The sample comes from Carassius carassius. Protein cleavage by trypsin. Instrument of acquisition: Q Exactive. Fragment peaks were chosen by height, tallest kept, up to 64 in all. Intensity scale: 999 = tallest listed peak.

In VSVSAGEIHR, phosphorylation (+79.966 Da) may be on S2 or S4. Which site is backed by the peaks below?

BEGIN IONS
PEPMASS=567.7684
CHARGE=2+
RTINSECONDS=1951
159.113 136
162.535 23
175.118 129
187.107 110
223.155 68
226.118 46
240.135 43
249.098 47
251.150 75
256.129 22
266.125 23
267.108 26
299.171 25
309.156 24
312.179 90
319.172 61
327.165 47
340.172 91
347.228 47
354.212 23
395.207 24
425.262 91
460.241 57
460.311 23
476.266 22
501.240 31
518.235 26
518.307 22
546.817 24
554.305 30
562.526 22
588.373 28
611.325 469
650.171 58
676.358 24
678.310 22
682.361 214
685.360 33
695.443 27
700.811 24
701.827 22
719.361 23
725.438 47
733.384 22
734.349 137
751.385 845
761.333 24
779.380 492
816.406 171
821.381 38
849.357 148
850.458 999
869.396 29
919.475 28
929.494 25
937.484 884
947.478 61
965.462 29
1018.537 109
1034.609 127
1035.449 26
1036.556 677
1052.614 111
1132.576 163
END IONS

For b2 at 187.107 and y7 at 849.357, S4 gives a match and placement on S2 gives none. Site assignment: S4 (VSVS[Phospho]AGEIHR).

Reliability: 99%
Peaks accounted for: 159.11 [a2], 175.12 [y1], 187.11 [b2], 223.16 [int(IH-CO)], 251.15 [int(IH)], 312.18 [y2], 425.26 [y3], 518.24 [y9(2+)], 554.31 [y4], 611.33 [y5], 682.36 [y6], 751.39 [y7-H3PO4], 849.36 [y7], 850.46 [y8-H3PO4], 937.48 [y9-H3PO4]